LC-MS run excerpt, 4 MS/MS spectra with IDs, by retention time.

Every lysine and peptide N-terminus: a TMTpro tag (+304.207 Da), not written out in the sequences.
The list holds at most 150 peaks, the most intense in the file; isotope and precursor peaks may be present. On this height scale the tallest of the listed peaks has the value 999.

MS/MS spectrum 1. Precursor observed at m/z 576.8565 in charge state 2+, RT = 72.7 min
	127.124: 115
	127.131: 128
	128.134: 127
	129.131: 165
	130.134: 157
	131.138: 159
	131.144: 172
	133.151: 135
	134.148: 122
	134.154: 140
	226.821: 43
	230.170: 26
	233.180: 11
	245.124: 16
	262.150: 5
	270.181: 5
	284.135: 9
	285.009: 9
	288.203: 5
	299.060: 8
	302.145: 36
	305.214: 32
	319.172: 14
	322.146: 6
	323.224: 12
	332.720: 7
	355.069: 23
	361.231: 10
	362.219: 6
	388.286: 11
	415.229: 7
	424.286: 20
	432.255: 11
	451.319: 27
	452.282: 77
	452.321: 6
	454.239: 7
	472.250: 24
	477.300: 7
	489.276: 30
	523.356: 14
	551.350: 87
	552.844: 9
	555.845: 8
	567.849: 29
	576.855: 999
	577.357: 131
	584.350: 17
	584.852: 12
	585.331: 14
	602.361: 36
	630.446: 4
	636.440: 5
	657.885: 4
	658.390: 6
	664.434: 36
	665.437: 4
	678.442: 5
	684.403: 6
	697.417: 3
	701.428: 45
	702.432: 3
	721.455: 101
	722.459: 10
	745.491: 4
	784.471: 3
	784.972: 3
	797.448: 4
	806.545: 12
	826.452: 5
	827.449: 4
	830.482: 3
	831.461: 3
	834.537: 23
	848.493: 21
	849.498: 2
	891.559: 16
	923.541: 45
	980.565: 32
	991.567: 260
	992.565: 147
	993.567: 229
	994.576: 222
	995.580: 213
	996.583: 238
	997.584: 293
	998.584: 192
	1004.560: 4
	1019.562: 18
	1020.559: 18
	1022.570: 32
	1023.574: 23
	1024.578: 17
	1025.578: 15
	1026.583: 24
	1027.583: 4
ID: FVIGLGSR, very high
Annotation: 262.150 y2, 319.172 y3, 432.255 y4, 489.276 y5, 602.361 y6, 701.428 y7, 452.282 b1, 551.350 b2, 664.434 b3, 721.455 b4, 834.537 b5, 891.559 b6, 245.124 y2-NH3, 302.145 y3-NH3, 415.229 y4-NH3, 472.250 y5-NH3, 584.350 y6-H2O, 585.331 y6-NH3, 684.403 y7-NH3, 424.286 a1, 523.356 a2, 636.440 a3, 806.545 a5, 567.849 prec-H2O 2+, 576.855 prec 2+, 270.181 int VIG, 305.214 intact tag, 127.124 tag reporter, 127.131 tag reporter, 128.134 tag reporter, 129.131 tag reporter, 130.134 tag reporter, 131.138 tag reporter, 131.144 tag reporter, 133.151 tag reporter, 134.148 tag reporter, 134.154 tag reporter, 577.357 prec 2+ isotope, 665.437 b3 isotope, 702.432 y7 isotope, 722.459 b4 isotope

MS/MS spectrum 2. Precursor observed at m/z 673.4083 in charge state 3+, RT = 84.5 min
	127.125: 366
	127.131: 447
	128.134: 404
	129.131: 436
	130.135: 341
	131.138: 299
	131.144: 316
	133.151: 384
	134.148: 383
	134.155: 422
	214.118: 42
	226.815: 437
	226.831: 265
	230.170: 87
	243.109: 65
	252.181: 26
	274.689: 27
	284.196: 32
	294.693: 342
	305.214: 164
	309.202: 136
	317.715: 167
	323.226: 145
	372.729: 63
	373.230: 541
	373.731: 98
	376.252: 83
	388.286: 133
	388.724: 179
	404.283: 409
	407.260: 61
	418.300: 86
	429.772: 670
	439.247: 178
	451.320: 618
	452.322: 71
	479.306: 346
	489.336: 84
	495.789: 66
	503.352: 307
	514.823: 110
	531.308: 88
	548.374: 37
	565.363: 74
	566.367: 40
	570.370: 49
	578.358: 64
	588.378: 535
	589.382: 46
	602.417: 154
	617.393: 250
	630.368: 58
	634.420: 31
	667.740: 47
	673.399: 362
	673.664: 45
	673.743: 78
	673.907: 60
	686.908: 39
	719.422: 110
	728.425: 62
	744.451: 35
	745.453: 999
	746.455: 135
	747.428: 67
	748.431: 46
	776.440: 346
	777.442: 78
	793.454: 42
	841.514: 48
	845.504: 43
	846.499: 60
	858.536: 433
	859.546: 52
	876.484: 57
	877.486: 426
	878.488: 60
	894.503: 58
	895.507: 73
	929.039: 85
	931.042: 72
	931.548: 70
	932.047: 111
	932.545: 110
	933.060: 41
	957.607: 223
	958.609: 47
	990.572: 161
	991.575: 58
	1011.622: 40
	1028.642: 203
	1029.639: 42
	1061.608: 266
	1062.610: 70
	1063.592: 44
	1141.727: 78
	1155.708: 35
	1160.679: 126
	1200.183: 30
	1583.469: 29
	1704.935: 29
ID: VVNQLVALTGMHK, very high
Annotation: 451.320 y1, 588.378 y2, 294.693 y2 2+, 719.422 y3, 776.440 y4, 388.724 y4 2+, 877.486 y5, 439.247 y5 2+, 990.572 y6, 495.789 y6 2+, 1061.608 y7, 531.308 y7 2+, 1160.679 y8, 404.283 b1, 503.352 b2, 617.393 b3, 745.453 b4, 858.536 b5, 957.607 b6, 1028.642 b7, 1141.727 b8, 570.370 y2-H2O, 728.425 b4-NH3, 841.514 b5-NH3, 1011.622 b7-NH3, 214.118 int VN, 243.109 int NQ, 284.196 int LVA, 305.214 intact tag, 127.125 tag reporter, 127.131 tag reporter, 128.134 tag reporter, 129.131 tag reporter, 130.135 tag reporter, 131.138 tag reporter, 131.144 tag reporter, 133.151 tag reporter, 134.148 tag reporter, 134.155 tag reporter, 452.322 y1 isotope, 589.382 y2 isotope, 746.455 b4 isotope, 777.442 y4 isotope, 859.546 b5 isotope, 878.488 y5 isotope, 958.609 b6 isotope, 991.575 y6 isotope, 1029.639 b7 isotope, 1062.610 y7 isotope

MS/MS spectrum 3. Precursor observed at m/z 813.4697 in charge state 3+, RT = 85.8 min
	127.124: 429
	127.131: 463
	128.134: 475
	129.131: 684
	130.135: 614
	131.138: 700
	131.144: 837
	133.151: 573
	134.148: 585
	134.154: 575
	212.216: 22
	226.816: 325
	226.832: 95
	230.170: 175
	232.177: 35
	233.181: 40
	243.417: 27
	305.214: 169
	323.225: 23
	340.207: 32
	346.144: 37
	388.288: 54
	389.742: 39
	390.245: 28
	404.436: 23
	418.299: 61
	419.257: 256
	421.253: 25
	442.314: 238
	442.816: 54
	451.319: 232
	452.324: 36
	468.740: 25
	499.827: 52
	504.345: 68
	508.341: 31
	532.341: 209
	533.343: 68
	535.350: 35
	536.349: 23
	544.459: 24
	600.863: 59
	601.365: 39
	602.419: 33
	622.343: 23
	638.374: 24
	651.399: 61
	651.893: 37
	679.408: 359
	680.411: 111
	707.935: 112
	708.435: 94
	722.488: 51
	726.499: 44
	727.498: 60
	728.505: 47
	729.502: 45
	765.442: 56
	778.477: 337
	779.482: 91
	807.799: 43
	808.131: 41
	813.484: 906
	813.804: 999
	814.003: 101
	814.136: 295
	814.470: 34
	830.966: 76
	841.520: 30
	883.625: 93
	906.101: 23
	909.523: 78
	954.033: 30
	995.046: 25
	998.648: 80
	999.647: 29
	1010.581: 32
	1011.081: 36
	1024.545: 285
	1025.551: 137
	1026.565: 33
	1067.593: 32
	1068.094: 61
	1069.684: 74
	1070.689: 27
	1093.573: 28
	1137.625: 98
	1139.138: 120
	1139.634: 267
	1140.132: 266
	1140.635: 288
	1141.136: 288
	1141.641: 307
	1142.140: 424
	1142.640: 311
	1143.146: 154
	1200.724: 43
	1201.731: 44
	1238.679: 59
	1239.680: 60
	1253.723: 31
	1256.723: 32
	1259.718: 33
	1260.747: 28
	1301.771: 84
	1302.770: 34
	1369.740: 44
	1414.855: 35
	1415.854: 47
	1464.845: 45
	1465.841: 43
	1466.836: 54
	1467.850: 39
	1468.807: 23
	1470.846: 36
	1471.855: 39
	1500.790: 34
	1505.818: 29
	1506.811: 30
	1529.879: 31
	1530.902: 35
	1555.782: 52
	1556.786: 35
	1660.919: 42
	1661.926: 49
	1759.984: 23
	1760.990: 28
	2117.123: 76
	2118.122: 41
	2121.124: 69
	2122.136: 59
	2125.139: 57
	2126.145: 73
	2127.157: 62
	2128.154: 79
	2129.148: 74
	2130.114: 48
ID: NLFVMDLTMADKK, very high
Annotation: 451.319 y1, 883.625 y2, 442.314 y2 2+, 998.648 y3, 499.827 y3 2+, 1069.684 y4, 535.350 y4 2+, 1200.724 y5, 600.863 y5 2+, 1301.771 y6, 1414.855 y7, 707.935 y7 2+, 1529.879 y8, 765.442 y8 2+, 1660.919 y9, 830.966 y9 2+, 1759.984 y10, 954.033 y11 2+, 1010.581 y12 2+, 419.257 b1, 532.341 b2, 679.408 b3, 778.477 b4, 909.523 b5, 1024.545 b6, 1137.625 b7, 1238.679 b8, 1555.782 b11, 504.345 a2, 807.799 prec-NH3 3+, 346.144 int VMD, 305.214 intact tag, 127.124 tag reporter, 127.131 tag reporter, 128.134 tag reporter, 129.131 tag reporter, 130.135 tag reporter, 131.138 tag reporter, 131.144 tag reporter, 133.151 tag reporter, 134.148 tag reporter, 134.154 tag reporter, 442.816 y2 2+ isotope, 452.324 y1 isotope, 533.343 b2 isotope, 601.365 y5 2+ isotope, 680.411 b3 isotope, 708.435 y7 2+ isotope, 779.482 b4 isotope, 808.131 prec-NH3 3+ isotope, 999.647 y3 isotope, 1011.081 y12 2+ isotope, 1025.551 b6 isotope, 1070.689 y4 isotope, 1201.731 y5 isotope, 1239.680 b8 isotope, 1302.770 y6 isotope, 1415.854 y7 isotope, 1556.786 b11 isotope, 1661.926 y9 isotope, 1760.990 y10 isotope

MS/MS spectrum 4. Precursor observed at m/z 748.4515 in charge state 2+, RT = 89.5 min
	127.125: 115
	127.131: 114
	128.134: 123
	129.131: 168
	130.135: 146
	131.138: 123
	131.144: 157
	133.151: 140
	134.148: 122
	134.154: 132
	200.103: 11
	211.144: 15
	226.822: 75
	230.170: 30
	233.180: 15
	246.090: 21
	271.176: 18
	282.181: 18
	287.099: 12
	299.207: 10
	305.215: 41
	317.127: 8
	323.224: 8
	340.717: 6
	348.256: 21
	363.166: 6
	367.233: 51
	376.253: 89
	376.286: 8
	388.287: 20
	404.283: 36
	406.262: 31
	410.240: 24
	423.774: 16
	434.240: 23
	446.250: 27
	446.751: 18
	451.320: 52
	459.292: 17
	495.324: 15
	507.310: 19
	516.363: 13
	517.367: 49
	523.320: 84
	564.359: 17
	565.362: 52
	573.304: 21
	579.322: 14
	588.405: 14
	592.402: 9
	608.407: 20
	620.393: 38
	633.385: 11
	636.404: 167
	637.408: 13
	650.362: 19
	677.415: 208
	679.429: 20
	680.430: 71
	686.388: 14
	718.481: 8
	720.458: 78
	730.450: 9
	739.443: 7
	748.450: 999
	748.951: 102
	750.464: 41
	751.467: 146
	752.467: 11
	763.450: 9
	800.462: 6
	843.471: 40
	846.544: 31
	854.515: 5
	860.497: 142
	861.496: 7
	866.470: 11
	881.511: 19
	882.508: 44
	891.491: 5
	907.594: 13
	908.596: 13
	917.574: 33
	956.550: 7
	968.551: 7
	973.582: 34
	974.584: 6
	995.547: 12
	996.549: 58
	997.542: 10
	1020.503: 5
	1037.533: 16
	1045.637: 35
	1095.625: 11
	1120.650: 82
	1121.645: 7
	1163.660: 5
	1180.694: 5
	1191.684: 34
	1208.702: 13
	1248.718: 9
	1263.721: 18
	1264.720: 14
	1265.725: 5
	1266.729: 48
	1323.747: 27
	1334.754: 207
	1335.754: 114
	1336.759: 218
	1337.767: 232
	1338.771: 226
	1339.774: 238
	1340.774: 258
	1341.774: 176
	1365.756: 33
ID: AFLPLAQYLR, very high
Annotation: 579.322 y4, 650.362 y5, 763.450 y6, 860.497 y7, 973.582 y8, 1120.650 y9, 376.253 b1, 523.320 b2, 636.404 b3, 846.544 b5, 917.574 b6, 1045.637 b7, 1208.702 b8, 271.176 y2-NH3, 434.240 y3-NH3, 843.471 y7-NH3, 956.550 y8-NH3, 1191.684 b8-NH3, 348.256 a1, 495.324 a2, 608.407 a3, 739.443 prec-H2O 2+, 748.450 prec 2+, 282.181 int PLA, 363.166 int AQY, 410.240 int PLAQ, 573.304 int PLAQY, 686.388 int PLAQYL, 305.215 intact tag, 127.125 tag reporter, 127.131 tag reporter, 128.134 tag reporter, 129.131 tag reporter, 130.135 tag reporter, 131.138 tag reporter, 131.144 tag reporter, 133.151 tag reporter, 134.148 tag reporter, 134.154 tag reporter, 637.408 b3 isotope, 748.951 prec 2+ isotope, 861.496 y7 isotope, 974.584 y8 isotope, 1121.645 y9 isotope
Likely interfering peptide: VLYAMNVLGNDWNK [z=3] - 451.320 y1, 517.367 b2, 565.362 y2, 680.430 b3, 751.467 b4, 866.470 y4, 882.508 b5, 996.549 b6, 1037.533 y6, 1095.625 b7, 1265.725 b9

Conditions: Sample origin: Bdellovibrio bacteriovorus HD100. Experimental condition: strain: HD100 and K-12 MG1655; material: cell pellet; genotype: wild type; medium: Ca/HEPES buffer. Enzymatic digestion was performed using trypsin. Measurements were performed with Orbitrap Fusion Lumos as the instrument.